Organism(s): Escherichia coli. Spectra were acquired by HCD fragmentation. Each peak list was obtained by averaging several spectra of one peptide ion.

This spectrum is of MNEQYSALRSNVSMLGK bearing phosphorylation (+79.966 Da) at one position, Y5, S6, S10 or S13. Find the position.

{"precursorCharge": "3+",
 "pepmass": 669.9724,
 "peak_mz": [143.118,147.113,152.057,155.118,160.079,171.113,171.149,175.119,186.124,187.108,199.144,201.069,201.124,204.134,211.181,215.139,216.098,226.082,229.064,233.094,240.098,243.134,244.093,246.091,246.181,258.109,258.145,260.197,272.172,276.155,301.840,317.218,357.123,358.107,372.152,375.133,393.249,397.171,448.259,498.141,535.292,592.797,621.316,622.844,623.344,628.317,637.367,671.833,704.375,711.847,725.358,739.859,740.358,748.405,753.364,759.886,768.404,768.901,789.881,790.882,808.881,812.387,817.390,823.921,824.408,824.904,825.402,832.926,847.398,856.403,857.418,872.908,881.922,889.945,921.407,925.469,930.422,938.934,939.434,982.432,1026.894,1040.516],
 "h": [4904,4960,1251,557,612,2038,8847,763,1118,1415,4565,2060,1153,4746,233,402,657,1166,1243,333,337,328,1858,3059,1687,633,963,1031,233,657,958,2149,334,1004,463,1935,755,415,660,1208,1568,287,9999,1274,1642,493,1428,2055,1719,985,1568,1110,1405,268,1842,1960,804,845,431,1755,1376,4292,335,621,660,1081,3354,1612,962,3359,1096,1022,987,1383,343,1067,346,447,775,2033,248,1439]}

Localization to S10 is in line with y5 at 535.292 and y7 at 748.405; localization to S13 is not. For y10^2+ at 592.797 and y11^2+ at 628.317, S10 gives a match and placement on S6 gives none. The signal assigned to y10^2+ at 592.797, y11^2+ at 628.317 and y12^2+ at 671.833 is compatible with S10 and not with Y5. The site turns out to be S10: MNEQYSALRS[+79.9663]NVSMLGK.

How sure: fairly confident, 85%
Lower-ranked matches: MNEQYS[+79.9663]ALRSNVSMLGK (doubtful, 10%)
Peak identities, assuming the first: 147.11 -> y1, 204.13 -> y2, 246.09 -> b2, 317.22 -> y3, 671.83 -> y12^2+, 375.13 -> b3, 753.36 -> y13^2+, 704.38 -> y13-H3PO4^2+, 623.34 -> y12-H3PO4^2+ iso1, 832.93 -> y15-H3PO4^2+, 535.29 -> y5, 187.11 -> y2-NH3, 889.95 -> y16-H3PO4^2+, 808.88 -> y14-NH3^2+, 622.84 -> y12-H3PO4^2+, 229.06 -> b2-NH3, 186.12 -> y2-H2O, 872.91 -> y15-H2O^2+, 358.11 -> b3-NH3, 881.92 -> y15^2+, 768.90 -> y14-H3PO4^2+ iso1, 768.40 -> y14-H3PO4^2+, 939.43 -> y16^2+ iso1, 448.26 -> y4, 628.32 -> y11^2+, 372.15 -> NEQ internal, 938.93 -> y16^2+, 930.42 -> y16-NH3^2+, 817.39 -> y14^2+, 357.12 -> b3-H2O, 592.80 -> y10^2+, 748.41 -> y7